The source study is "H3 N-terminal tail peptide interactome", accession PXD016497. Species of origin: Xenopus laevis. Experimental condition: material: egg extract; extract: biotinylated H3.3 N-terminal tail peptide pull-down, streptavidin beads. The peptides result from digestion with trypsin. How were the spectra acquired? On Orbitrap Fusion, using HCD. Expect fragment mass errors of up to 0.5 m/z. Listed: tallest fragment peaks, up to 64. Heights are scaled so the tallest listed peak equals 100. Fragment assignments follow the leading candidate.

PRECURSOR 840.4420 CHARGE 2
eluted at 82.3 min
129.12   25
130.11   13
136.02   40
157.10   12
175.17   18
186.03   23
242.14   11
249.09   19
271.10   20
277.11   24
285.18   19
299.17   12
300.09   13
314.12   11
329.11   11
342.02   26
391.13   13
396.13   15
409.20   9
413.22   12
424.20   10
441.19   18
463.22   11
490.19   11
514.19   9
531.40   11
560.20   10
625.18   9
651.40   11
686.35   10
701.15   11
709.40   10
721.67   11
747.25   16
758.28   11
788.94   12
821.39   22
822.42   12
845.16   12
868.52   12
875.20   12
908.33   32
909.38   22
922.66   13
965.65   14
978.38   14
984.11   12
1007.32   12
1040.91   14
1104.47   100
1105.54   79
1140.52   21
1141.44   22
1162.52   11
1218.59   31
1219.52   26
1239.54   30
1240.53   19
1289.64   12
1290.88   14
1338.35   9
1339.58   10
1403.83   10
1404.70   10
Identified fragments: y1 +R at 175.17, y3 +YA at 409.20, y5 +LE at 651.40, y7 +GL at 821.39, y8 +S at 908.33, y10 +PV at 1104.47, y11 +N at 1218.59, y12 +A at 1289.64, b2 +YL at 277.11, b3 +N at 391.13, y1-H2O at 157.10, a2 at 249.09, y7+i at 822.42, y8+i at 909.38, y10+i at 1105.54, y11+i at 1219.52
Proposed peptide: YLNANPVSGLLEYAR (confidence 99%)
Precursor error: +0.9 ppm
Stretches of unproven order: Y1-L2, P6-V7, G9-L10, L11-E12, Y13-A14